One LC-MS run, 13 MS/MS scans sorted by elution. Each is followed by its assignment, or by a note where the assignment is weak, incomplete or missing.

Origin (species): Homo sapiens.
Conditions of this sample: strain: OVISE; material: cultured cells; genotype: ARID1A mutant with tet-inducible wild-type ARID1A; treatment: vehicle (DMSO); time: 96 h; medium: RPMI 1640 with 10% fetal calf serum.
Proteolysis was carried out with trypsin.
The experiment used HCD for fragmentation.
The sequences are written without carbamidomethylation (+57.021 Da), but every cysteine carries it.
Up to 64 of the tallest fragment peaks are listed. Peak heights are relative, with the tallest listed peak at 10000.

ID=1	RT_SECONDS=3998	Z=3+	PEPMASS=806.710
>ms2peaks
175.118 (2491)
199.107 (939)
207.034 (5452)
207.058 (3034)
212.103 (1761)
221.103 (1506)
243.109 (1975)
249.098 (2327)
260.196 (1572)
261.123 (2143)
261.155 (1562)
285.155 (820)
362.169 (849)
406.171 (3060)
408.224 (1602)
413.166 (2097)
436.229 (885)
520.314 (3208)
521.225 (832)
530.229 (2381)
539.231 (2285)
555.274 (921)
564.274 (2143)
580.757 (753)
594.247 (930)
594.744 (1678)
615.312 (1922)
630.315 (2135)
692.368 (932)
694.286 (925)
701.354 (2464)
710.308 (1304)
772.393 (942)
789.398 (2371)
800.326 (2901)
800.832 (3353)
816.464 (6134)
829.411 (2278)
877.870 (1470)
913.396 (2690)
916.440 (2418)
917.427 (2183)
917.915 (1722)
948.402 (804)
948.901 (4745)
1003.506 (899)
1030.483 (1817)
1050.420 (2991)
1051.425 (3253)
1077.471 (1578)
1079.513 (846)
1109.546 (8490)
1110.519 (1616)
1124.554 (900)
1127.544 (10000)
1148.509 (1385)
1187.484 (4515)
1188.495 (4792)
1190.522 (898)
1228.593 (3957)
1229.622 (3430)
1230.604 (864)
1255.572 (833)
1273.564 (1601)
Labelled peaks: y7 = 630.315; y8 = 701.354; y9 = 772.393; y10 = 829.411; y11 = 916.440; y12 = 1030.483; y13 = 1127.544; y13^2+ = 564.274; y14 = 1228.593; b10 = 1077.471; b10^2+ = 539.231; b11 = 1190.522; y13-H2O = 1109.546; y13-NH3 = 1110.519; y13-H2O^2+ = 555.274; b2-H2O = 249.098; b7-H2O = 694.286; b10-H2O^2+ = 530.229; b12-H2O = 1273.564; AGN internal = 243.109
Peptide: [Acetyl]-SHTSEGAHLDITPNSGAAGNSAGPK (probable, 90%)
Protein's organism: Homo sapiens

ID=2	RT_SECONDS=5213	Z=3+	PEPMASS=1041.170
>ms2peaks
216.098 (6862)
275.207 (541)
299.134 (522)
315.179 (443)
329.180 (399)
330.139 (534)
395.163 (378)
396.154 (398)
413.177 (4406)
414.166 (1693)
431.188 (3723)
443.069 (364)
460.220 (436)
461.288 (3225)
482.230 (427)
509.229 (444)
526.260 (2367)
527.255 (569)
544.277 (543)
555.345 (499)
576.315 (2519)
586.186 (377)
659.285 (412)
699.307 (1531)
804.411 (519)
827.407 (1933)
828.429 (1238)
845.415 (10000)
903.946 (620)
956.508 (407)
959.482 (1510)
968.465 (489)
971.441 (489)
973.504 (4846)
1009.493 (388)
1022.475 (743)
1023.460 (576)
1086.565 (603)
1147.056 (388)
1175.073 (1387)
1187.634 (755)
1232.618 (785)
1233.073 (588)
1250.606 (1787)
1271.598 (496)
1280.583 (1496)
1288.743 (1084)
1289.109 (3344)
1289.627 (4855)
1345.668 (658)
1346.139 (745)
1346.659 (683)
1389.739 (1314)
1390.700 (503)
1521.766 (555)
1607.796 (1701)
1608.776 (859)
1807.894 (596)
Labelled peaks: y2 = 275.207; y3 = 461.288; y4 = 576.315; y7 = 845.415; y8 = 973.504; y10 = 1187.634; y12 = 1389.739; y14 = 1607.796; y14^2+ = 804.411; y16^2+ = 903.946; y21^2+ = 1175.073; y23^2+ = 1289.627; y24^2+ = 1346.139; b2 = 216.098; b3 = 330.139; b4 = 431.188; b5 = 544.277; y7-H2O = 827.407; y17-NH3^2+ = 959.482; y23-H2O^2+ = 1280.583; b4-H2O = 413.177; b4-NH3 = 414.166; b5-H2O = 526.260; b5-NH3 = 527.255; WK internal = 315.179; NTI internal = 329.180; PGDDWK internal = 699.307
Peptide: NTNTINN[Deamidated]GTQQQAQSMTTTIKPGDDWKK (possible, 50%); NTNTINNGTQQQAQSMTTTIKPGDDWKK at M+1 (unlikely, 25%); NTNTINNGTQQQAQ[Deamidated]SMTTTIKPGDDWKK (unlikely, 10%); NTNTINNGTQQQ[Deamidated]AQSMTTTIKPGDDWKK (unlikely, 5%)
Protein's organism: Homo sapiens

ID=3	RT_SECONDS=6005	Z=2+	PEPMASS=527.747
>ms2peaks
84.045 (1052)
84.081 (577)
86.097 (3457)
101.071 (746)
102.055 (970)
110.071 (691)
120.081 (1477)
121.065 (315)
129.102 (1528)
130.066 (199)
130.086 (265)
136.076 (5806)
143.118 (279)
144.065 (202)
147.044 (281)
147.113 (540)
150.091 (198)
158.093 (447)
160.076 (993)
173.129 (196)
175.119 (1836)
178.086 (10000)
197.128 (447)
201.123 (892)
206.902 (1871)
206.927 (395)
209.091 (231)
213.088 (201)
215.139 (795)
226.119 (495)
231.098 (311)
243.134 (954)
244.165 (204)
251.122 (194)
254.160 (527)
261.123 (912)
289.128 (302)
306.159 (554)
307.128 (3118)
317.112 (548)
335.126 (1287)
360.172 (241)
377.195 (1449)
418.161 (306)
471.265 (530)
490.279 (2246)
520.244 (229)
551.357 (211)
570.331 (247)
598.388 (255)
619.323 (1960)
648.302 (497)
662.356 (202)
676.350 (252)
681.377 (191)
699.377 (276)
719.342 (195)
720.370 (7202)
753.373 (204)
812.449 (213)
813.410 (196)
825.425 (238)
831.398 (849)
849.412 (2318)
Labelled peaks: y1 = 175.119; y2 = 306.159; y3 = 377.195; y4 = 490.279; y5 = 619.323; y6 = 720.370; y7 = 849.412; b2 = 335.126; y1-NH3 = 158.093; y3-NH3 = 360.172; y7-H2O = 831.398; b2-H2O = 317.112; b3-H2O = 418.161; a1 = 178.086; a2 = 307.128; ET-H2O internal = 213.088; EL-CO internal = 215.139; ET internal = 231.098; EL internal = 243.134; imm. E-H2O = 84.045; imm. L/I = 86.097; imm. E = 102.055; imm. Y = 136.076
Peptide: [Acetyl]-YETELAMR (confident, 99%)
Protein's organism: Homo sapiens

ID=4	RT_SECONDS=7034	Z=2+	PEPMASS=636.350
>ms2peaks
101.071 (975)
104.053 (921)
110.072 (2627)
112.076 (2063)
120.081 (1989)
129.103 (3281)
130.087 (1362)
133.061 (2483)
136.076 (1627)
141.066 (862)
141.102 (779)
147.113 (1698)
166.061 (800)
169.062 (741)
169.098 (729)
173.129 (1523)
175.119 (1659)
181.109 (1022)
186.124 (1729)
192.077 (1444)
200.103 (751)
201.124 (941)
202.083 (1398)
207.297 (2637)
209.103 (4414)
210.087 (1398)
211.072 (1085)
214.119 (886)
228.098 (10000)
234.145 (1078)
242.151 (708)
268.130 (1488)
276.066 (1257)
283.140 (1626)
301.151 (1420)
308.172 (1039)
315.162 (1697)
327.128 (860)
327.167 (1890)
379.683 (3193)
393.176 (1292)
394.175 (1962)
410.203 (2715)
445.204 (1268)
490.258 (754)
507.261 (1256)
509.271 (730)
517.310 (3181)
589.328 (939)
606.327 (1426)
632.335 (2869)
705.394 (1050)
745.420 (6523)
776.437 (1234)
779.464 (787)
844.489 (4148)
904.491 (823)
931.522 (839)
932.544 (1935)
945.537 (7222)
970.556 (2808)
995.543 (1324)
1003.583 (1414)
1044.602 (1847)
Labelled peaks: y1 = 175.119; y4 = 517.310; y5 = 632.335; y6 = 745.420; y7 = 844.489; y8 = 945.537; y9 = 1044.602; b2 = 228.098; b3 = 327.167; b2-H2O = 210.087; b2-NH3 = 211.072; b4-H2O = 410.203; b5-H2O = 509.271; a2 = 200.103; imm. Q = 101.071
Peptide: [Acetyl]-ANVTVLDTQIR (confident, 99%)
Protein's organism: Homo sapiens

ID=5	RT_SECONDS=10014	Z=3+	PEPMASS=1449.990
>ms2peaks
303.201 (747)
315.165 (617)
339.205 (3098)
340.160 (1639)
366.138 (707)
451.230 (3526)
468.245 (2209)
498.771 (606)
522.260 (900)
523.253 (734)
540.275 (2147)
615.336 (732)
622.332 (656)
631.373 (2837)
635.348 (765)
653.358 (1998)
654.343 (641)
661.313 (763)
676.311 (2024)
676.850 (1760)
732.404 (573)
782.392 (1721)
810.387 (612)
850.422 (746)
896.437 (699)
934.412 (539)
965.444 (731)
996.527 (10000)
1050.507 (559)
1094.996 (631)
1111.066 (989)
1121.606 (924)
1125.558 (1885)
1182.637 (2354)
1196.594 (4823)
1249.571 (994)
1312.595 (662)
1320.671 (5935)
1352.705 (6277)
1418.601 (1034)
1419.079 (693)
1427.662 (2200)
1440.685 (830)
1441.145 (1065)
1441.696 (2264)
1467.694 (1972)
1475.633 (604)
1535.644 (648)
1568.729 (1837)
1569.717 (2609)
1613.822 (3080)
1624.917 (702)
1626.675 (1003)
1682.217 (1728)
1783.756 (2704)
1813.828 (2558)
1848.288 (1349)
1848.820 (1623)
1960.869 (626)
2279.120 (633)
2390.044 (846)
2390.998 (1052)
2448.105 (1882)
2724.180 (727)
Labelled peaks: y3 = 303.201; y7 = 631.373; y10 = 996.527; y10^2+ = 498.771; y11 = 1125.558; y12 = 1196.594; y14 = 1352.705; y14^2+ = 676.850; y15 = 1467.694; y17^2+ = 850.422; y18 = 1813.828; y23 = 2390.998; y27^2+ = 1419.079; y28^2+ = 1475.633; y31^2+ = 1626.675; y33^2+ = 1783.756; y34^2+ = 1848.288; b3 = 315.165; b5 = 540.275; b6 = 653.358; b7 = 782.392; y32-NH3^2+ = 1682.217; b5-H2O = 522.260; b5-NH3 = 523.253; b6-H2O = 635.348; NPQ internal = 340.160; PQIE internal = 468.245
Peptide: LSNPQIEWQNSTIDSEDGEQ[Deamidated]FDNMTDGVAEPMHGSLAGVK (unlikely, 30%); LSNPQIEWQNSTIDSEDGEQFDN[Deamidated]MTDGVAEPMHGSLAGVK (unlikely, 25%); LSNPQIEWQN[Deamidated]STIDSEDGEQFDNMTDGVAEPMHGSLAGVK (unlikely, 25%); LSNPQIEWQ[Deamidated]NSTIDSEDGEQFDNMTDGVAEPMHGSLAGVK (unlikely, 5%)
Protein's organism: Homo sapiens

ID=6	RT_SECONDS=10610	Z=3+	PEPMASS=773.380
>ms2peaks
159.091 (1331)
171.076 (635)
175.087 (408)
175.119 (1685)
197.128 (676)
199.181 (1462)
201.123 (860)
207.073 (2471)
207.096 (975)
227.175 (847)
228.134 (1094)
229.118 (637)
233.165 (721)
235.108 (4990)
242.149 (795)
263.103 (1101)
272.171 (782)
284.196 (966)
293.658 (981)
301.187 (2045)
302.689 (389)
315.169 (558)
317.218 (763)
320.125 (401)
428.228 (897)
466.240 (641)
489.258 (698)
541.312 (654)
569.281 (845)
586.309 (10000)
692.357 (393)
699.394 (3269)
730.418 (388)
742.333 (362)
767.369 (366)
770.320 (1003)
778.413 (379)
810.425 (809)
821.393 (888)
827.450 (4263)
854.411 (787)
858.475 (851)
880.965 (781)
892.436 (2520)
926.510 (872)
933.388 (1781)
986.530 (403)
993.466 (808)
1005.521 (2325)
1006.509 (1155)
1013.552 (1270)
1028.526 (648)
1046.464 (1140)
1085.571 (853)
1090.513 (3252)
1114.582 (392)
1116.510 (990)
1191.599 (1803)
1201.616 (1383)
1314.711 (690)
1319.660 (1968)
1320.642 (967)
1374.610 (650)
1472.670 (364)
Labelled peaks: y1 = 175.119; y3 = 489.258; y4 = 586.309; y4^2+ = 293.658; y5 = 699.394; y6 = 827.450; y7 = 926.510; y8 = 1013.552; y10 = 1201.616; y11 = 1314.711; b2 = 263.103; b3 = 320.125; b10 = 1116.510; y4-NH3 = 569.281; y6-NH3 = 810.425; b13-NH3 = 1374.610; b14-H2O = 1472.670; a2 = 235.108; p-NH3^3+ = 767.369; LS internal = 201.123; VQ internal = 228.134; QL internal = 242.149; SVQ internal = 315.169; imm. W = 159.091
Peptide: DFGPSSQHFLSTSVQLPWQR at M+1 (likely, 80%); DFGPSSQ[Deamidated]HFLSTSVQLPWQR (unlikely, 10%)
Protein's organism: Homo sapiens

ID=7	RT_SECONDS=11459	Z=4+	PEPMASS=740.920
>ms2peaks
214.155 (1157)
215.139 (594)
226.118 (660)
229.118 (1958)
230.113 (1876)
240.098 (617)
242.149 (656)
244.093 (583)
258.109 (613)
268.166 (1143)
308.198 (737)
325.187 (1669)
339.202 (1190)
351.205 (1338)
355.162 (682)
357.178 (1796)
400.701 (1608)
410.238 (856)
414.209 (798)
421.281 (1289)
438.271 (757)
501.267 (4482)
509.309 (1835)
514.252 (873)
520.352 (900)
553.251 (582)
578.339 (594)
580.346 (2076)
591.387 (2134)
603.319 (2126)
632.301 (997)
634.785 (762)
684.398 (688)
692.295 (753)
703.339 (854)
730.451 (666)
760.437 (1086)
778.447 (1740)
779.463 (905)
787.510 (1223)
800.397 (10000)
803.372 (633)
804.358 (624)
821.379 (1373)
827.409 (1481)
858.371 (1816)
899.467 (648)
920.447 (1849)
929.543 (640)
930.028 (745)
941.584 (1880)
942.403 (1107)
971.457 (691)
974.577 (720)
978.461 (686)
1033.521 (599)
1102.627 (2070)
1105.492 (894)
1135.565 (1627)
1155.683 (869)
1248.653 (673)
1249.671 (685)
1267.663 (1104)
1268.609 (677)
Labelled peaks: y4 = 501.267; y5 = 632.301; y6 = 703.339; y7 = 800.397; y7^2+ = 400.701; y8 = 899.467; y12 = 1267.663; b4 = 339.202; b5 = 410.238; b6 = 509.309; b7 = 580.346; b9 = 778.447; b11 = 974.577; b12 = 1102.627; y12-H2O = 1249.671; b9-H2O = 760.437; AVA internal = 242.149; PAV internal = 268.166; PPI internal = 308.198; PVQ internal = 325.187; PQE internal = 355.162; PPII internal = 421.281; PAVAV internal = 438.271; PPIIV internal = 520.352; PPIIVA internal = 591.387
Peptide: APAVAVAPTPVQPPIIVAPVATVPAMPQEK at M+1 (probable, 85%)
Protein's organism: Homo sapiens

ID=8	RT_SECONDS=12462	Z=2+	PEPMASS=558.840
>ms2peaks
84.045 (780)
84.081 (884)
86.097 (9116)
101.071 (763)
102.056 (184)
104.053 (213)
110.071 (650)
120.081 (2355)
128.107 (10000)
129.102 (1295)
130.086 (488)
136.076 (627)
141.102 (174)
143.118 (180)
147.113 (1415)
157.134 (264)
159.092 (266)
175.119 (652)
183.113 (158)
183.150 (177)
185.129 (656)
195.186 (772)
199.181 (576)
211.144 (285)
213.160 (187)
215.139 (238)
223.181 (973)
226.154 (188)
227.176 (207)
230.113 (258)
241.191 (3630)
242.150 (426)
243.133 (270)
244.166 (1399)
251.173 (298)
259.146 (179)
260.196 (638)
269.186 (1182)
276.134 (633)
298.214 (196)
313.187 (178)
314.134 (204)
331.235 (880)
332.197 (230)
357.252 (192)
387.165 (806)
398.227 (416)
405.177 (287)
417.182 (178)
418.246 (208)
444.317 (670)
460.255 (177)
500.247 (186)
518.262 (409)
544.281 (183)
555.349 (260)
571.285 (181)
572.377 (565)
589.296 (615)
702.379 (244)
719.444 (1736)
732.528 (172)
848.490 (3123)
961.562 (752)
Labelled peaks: y1 = 147.113; y2 = 260.196; y3 = 331.235; y4 = 444.317; y5 = 572.377; y6 = 719.444; y7 = 848.490; y8 = 961.562; b2 = 269.186; b3 = 398.227; y1-H2O = 129.102; y1-NH3 = 130.086; y5-NH3 = 555.349; b2-H2O = 251.173; a1 = 128.107; a2 = 241.191; LA-CO internal = 157.134; LA internal = 185.129; LE-CO internal = 215.139; QL internal = 242.150; LE internal = 243.133; FQ internal = 276.134; LAL internal = 298.214; QLA internal = 313.187; EFQ-H2O internal = 387.165; EFQ internal = 405.177; FQLA internal = 460.255; LEFQ internal = 518.262; imm. E-H2O = 84.045; imm. K-NH3 = 84.081; imm. L/I = 86.097; imm. Q = 101.071; imm. E = 102.056; imm. F = 120.081
Peptide: [Acetyl]-LLEFQLALK (confident, 99%)
Protein's organism: Homo sapiens

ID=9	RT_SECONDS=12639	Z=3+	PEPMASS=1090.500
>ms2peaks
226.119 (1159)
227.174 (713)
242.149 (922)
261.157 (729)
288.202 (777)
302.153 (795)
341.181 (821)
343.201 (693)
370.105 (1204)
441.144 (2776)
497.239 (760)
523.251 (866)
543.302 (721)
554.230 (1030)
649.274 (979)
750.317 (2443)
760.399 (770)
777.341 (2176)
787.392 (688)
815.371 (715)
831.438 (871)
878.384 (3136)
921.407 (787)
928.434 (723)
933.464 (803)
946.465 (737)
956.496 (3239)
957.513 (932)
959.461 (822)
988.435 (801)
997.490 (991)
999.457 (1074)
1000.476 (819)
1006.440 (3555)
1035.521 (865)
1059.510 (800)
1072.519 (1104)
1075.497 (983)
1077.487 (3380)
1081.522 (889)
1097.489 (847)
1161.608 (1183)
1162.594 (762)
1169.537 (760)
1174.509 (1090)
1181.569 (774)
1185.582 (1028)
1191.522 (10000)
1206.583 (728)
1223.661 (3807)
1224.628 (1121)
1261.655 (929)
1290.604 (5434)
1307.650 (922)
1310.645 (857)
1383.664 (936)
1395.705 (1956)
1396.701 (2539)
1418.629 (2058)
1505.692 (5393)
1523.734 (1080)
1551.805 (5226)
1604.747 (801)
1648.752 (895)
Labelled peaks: y5 = 649.274; y6 = 777.341; y7 = 878.384; y8 = 1006.440; y9 = 1077.487; y10 = 1191.522; y11 = 1290.604; y12 = 1418.629; y13 = 1505.692; y14 = 1604.747; b7 = 750.317; y8-H2O = 988.435; y10-NH3 = 1174.509; y18-H2O^2+ = 1000.476; LQ internal = 242.149; FL internal = 261.157
Peptide: GMGEDFLSWNDLQATVSQVNAQTQEETDR (probable, 90%)
Protein's organism: Homo sapiens

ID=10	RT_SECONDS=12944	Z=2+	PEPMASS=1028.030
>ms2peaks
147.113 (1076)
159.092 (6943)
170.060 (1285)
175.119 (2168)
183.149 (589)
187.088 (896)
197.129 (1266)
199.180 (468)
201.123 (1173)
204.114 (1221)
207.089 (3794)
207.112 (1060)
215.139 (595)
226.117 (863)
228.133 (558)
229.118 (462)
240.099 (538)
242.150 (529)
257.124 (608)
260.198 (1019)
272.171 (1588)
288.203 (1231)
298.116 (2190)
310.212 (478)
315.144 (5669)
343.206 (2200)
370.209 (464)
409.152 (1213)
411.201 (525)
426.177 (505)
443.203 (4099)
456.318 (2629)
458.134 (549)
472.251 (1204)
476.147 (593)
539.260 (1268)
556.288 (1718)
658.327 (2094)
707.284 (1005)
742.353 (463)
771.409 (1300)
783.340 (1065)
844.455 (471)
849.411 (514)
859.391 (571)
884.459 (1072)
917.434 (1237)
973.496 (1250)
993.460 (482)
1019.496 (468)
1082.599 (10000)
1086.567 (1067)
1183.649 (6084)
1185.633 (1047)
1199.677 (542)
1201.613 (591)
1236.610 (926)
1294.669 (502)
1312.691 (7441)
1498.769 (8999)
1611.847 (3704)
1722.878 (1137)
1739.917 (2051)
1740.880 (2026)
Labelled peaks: y1 = 175.119; y2 = 272.171; y3 = 343.206; y4 = 472.251; y5 = 658.327; y6 = 771.409; y9 = 1082.599; y10 = 1183.649; y11 = 1312.691; y12 = 1498.769; y13 = 1611.847; y14 = 1739.917; b2 = 315.144; b3 = 443.203; b4 = 556.288; y11-H2O = 1294.669; y14-NH3 = 1722.878; b2-NH3 = 298.116; b3-NH3 = 426.177; b4-NH3 = 539.260; TL-H2O internal = 197.129; TL internal = 215.139; QL internal = 242.150; QQ internal = 257.124; QQL internal = 370.209; imm. W = 159.092
Peptide: WQQLWETPTLLWEAPR at M+1 (probable, 90%)
Protein's organism: Homo sapiens

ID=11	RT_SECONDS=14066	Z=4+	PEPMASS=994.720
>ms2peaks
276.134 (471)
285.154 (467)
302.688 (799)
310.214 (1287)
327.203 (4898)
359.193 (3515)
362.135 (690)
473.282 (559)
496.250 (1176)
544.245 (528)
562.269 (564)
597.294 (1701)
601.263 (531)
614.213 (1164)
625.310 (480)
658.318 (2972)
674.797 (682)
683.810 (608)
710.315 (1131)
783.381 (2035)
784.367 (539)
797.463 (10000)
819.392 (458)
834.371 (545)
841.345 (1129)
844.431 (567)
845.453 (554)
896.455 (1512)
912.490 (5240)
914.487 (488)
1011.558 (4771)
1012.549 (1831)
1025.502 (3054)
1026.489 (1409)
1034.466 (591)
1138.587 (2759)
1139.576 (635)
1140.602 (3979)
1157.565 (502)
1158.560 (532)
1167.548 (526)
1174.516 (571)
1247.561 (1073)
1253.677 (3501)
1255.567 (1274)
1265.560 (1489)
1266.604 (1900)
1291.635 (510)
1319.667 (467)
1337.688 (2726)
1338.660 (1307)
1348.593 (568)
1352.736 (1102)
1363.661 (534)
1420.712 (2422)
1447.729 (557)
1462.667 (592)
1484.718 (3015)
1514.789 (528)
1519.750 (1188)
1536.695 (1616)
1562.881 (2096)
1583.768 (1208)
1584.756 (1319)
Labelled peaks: y3 = 359.193; y4 = 496.250; y5 = 597.294; y6 = 783.381; y7 = 896.455; y8 = 1025.502; y9 = 1138.587; y11 = 1337.688; y12 = 1484.718; y13 = 1583.768; b3 = 327.203; y10-NH3^2+ = 625.310; y11-H2O = 1319.667; y12-CH4SO = 1420.712; b13-H2O^2+ = 683.810; NLG internal = 285.154; PSFVM internal = 562.269
Peptide: LVNLGCAMGHPSFVMSNSFTNQVM[Oxidation]AQIELWTHPDK (probable, 85%)
Protein's organism: Homo sapiens

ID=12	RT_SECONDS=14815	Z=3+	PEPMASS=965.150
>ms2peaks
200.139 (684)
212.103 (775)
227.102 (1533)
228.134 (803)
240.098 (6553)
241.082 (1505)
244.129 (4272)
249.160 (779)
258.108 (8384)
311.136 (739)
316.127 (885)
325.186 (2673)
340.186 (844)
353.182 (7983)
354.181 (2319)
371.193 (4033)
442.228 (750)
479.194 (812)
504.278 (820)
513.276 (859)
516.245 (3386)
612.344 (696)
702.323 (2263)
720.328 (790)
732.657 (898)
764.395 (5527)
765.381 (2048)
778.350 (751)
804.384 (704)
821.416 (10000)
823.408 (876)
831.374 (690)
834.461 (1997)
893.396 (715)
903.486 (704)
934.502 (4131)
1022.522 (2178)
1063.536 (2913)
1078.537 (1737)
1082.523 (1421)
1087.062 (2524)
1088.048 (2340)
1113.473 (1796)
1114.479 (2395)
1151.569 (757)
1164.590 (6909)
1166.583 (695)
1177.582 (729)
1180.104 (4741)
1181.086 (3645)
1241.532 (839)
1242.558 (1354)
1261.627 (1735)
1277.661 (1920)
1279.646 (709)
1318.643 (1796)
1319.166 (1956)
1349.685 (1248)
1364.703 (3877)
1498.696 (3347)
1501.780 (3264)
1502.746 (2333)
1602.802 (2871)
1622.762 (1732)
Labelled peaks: y4 = 504.278; y6 = 764.395; y7 = 821.416; y8 = 934.502; y9 = 1063.536; y10 = 1164.590; y11 = 1277.661; y12 = 1364.703; y13 = 1501.780; y14 = 1602.802; y18^2+ = 1022.522; y19^2+ = 1087.062; y20^2+ = 1180.104; y21^2+ = 1261.627; b2 = 258.108; b3 = 371.193; b5 = 720.328; y4-NH3^2+ = 244.129; y7-NH3 = 804.384; y19-NH3^2+ = 1078.537; b2-H2O = 240.098; b2-NH3 = 241.082; b3-H2O = 353.182; b4-H2O = 516.245; b5-H2O = 702.323; b6-H2O = 831.374; WE internal = 316.127; YWE internal = 479.194
Peptide: EQLYWELSQLTHSITELGPYTLDR at M+1 (probable, 90%)
Protein's organism: Homo sapiens

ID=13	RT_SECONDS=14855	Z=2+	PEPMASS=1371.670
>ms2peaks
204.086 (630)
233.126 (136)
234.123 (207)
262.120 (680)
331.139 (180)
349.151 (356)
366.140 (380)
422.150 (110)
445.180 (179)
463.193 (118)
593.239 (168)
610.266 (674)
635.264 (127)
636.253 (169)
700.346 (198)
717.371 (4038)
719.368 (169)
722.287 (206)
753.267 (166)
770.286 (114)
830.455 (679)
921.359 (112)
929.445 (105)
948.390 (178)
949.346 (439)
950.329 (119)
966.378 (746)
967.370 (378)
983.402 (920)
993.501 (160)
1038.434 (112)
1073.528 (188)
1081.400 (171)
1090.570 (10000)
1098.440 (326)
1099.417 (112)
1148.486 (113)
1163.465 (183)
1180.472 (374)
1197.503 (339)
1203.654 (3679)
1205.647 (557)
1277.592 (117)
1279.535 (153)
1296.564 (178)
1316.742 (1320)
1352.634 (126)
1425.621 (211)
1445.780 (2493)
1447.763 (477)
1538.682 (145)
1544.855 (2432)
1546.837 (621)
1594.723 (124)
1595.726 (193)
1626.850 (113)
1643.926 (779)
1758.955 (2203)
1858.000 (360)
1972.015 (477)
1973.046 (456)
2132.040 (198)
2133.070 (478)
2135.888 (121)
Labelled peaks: y6 = 717.371; y7 = 830.455; y8 = 993.501; y9 = 1090.570; y10 = 1203.654; y11 = 1316.742; y12 = 1445.780; y13 = 1544.855; y14 = 1643.926; y15 = 1758.955; y16 = 1858.000; b2 = 262.120; b3 = 349.151; b4 = 463.193; b5 = 610.266; b6 = 770.286; b8 = 983.402; b9 = 1098.440; b10 = 1197.503; b11 = 1296.564; b12 = 1425.621; b13 = 1538.682; y6-NH3 = 700.346; y9-NH3 = 1073.528; b3-H2O = 331.139; b4-H2O = 445.180; b5-NH3 = 593.239; b6-NH3 = 753.267; b8-NH3 = 966.378; b9-NH3 = 1081.400; b10-NH3 = 1180.472; b11-NH3 = 1279.535; a2 = 234.123; NFC internal = 422.150
Peptide: NFSNFCNVDVVEILPYLPCLTAR at M+1 (probable, 90%)
Protein's organism: Homo sapiens